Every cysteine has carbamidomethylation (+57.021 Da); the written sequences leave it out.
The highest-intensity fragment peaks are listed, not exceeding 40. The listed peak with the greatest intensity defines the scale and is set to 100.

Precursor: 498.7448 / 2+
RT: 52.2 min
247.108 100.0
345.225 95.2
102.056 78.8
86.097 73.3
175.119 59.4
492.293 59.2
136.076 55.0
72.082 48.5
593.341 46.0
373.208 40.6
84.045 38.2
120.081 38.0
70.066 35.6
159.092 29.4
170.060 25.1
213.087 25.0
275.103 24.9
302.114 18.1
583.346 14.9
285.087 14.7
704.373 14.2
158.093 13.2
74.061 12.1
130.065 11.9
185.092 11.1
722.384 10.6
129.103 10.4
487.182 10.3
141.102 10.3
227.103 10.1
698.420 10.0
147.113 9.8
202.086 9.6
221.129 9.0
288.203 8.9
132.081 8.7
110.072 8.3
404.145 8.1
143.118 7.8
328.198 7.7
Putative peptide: [Gln->pyro-Glu]-QYETFGLR
Probability: 99%
Elemental formula: C46H65N11O14; Matched intensity: 67%; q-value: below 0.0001; Neutral mass: 995.475 Da; Stretches of unproven order: Q1-Y2
Peak annotations: [(175.119, "y1"), (288.203, "y2"), (345.225, "y3"), (492.293, "y4"), (593.341, "y5"), (722.384, "y6"), (275.103, "b2"), (404.145, "b3"), (158.093, "y1-NH3"), (328.198, "y3-NH3"), (704.373, "y6-H2O"), (487.182, "b4-H2O"), (84.045, "a1"), (247.108, "a2"), (74.061, "T immonium"), (86.097, "L/I immonium"), (102.056, "E immonium"), (120.081, "F immonium"), (136.076, "Y immonium")]

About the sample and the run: enzyme=trypsin. Fragmented by HCD.